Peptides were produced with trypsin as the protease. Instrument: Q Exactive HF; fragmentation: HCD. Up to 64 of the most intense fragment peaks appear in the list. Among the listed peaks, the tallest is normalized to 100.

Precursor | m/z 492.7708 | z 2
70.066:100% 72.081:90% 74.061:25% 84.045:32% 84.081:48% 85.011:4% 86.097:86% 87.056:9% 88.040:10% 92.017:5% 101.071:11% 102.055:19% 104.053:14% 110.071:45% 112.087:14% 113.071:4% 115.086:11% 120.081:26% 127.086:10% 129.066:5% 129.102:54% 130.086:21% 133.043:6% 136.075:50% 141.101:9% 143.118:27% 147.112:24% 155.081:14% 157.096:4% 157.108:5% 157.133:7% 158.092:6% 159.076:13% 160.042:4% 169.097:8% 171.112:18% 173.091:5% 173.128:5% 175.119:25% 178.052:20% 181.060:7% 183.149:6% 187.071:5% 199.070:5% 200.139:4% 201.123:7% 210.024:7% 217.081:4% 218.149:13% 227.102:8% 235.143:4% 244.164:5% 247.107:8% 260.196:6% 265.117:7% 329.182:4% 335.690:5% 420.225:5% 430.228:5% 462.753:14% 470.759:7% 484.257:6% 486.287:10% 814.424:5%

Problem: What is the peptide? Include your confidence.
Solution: VASGPSPEIK, probability 99%

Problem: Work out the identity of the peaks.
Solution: imm. P = 70.066, imm. V = 72.081, imm. E-18 = 84.045, imm. K-17 = 84.081, imm. L/I = 86.097, imm. E = 102.055, y1-18 = 129.102, y1-17 = 130.086, a2 = 143.118, y1 = 147.112, b2 = 171.112, y2 = 260.196, y6^2 = 335.690, prec-17^2 = 484.257, y4 = 486.287, y8 = 814.424

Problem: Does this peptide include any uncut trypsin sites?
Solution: There are none.

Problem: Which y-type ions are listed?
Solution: y1, y2, y4, y6 and y8.

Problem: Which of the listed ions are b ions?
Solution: b2.